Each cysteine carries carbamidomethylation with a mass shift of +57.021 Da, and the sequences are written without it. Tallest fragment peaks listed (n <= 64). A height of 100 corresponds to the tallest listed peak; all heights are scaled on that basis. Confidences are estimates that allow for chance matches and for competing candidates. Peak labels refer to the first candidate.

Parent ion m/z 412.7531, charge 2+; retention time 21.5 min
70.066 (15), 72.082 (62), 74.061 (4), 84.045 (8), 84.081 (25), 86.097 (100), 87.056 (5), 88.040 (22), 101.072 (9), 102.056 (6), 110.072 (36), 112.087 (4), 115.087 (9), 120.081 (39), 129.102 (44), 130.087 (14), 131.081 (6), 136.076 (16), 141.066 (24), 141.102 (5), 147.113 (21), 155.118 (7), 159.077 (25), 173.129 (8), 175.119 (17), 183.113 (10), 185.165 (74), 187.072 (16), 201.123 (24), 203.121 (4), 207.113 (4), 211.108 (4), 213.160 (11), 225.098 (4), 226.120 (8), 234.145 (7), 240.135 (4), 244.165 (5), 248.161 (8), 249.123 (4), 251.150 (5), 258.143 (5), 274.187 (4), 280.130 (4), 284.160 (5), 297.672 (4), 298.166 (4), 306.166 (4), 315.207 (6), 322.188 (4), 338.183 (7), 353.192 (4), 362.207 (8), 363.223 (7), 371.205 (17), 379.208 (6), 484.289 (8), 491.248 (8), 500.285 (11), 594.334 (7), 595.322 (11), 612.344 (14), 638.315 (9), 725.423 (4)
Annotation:
- 72.082: imm(V)
- 84.045: imm(Q-NH3)
- 84.081: imm(K-NH3)
- 86.097: imm(L/I)
- 101.072: imm(Q)
- 110.072: imm(H)
- 129.102: y1-H2O
- 130.087: y1-NH3
- 147.113: y1
- 185.165: a2
- 213.160: b2
- 225.098: HS internal
- 234.145: y2
- 251.150: LH internal
- 297.672: y5-H2O 2+
- 298.166: y5-NH3 2+
- 338.183: LHS internal
- 353.192: y3-H2O
- 363.223: y6 2+
- 371.205: y3
- 379.208: QLH internal
- 484.289: y4
- 594.334: y5-H2O
- 595.322: y5-NH3
- 612.344: y5
Putative peptide: VIQLHSK (0.99)
Modifications: none
Formula: C37H65N11O10
Error: +0.1 ppm
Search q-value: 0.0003
Protein's organism: Ectocarpus siliculosus
Order taken from the database: none

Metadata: The sample analysed here came from Ectocarpus siliculosus. Conditions of this sample: strain: Ec32; material: histones from isolated nuclei; extract: acid-extracted histones, SDS-PAGE gel band, protease digest. The protein sample was treated with trypsin for digestion. Instrument: Q Exactive HF-X, HCD.